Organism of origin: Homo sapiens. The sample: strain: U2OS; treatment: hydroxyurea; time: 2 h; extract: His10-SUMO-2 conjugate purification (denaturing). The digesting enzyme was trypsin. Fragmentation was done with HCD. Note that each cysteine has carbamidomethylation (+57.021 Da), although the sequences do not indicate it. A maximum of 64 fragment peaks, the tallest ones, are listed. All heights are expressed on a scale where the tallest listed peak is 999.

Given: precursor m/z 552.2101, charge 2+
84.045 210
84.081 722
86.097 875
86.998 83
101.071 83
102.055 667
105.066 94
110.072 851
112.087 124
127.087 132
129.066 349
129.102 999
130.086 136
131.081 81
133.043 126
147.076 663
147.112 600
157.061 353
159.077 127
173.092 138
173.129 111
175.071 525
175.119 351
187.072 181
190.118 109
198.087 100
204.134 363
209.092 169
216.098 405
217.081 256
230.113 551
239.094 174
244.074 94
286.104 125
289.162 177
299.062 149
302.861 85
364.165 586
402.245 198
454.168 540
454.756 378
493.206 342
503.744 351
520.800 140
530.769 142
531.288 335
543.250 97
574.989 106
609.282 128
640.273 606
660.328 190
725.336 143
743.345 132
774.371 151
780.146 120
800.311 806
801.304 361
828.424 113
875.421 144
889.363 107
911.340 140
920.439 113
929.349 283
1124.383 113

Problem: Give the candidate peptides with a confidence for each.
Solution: SSECFECGK (prob. 0.99)

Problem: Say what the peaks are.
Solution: 84.045 (E-H2O immonium), 84.081 (K-NH3 immonium), 102.055 (E immonium), 129.102 (y1-H2O+), 130.086 (y1-NH3+), 133.043 (C(cam) immonium), 147.076 (a2+), 147.112 (y1+), 157.061 (b2-H2O+), 175.071 (b2+), 204.134 (y2+), 286.104 (b3-H2O+), 364.165 (y3+), 493.206 (y4+), 640.273 (y5+), 800.311 (y6+), 911.340 (y7-H2O+), 929.349 (y7+)

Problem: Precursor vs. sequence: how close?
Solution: The m/z should be 552.2102 in theory, so the error is -0.3 ppm.